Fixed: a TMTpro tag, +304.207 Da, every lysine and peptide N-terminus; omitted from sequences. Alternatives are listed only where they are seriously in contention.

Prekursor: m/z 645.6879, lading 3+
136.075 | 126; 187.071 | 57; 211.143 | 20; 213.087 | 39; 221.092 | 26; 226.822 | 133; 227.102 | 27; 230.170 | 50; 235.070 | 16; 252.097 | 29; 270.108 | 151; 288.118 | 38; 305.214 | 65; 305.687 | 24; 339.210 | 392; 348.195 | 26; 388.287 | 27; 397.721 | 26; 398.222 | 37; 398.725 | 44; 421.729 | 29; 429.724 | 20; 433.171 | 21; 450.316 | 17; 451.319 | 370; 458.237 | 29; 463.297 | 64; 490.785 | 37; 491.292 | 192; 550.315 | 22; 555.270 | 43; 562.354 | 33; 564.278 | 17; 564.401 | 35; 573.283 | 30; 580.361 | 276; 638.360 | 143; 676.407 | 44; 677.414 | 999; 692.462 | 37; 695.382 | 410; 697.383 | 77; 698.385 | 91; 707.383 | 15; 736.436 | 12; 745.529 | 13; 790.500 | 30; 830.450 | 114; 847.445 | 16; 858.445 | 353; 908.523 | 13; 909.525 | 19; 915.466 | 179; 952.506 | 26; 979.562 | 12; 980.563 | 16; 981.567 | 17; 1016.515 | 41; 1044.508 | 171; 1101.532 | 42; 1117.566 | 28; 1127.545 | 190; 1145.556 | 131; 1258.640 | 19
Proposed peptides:
* WFGYGETLPEK - firm
Elemental formula: C80[13C]14H137N15[15N]4O24; Precursor error: -0.8 ppm; Intensity explained: 79%; Bonds covered: 10 of 10; Observed mass: 1934.042 Da; Order taken from the database: none
Annotated peaks: 677.414 [y3]; 695.382 [b3]; 339.210 [y3^2]; 451.319 [y1]; 858.445 [b4]; 580.361 [y2]; 491.292 [b1]; 1127.545 [b7-H2O]; 915.466 [b5]; 1044.508 [b6]; 270.108 [GET-H2O internal]; 638.360 [b2]; 1145.556 [b7]; 136.075 [Imm-Y]; 830.450 [a4]; 305.214 [cleaved tag]; 463.297 [a1]; 187.071 [GE internal]; 1016.515 [a6]; 288.118 [GET internal]; 562.354 [y2-H2O]; 790.500 [y4]; 1117.566 [a7]; 227.102 [PE internal]; 221.092 [GY internal]; 211.143 [LP internal]; 1258.640 [b8]

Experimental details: The protease here was trypsin. Run on Orbitrap Fusion Lumos.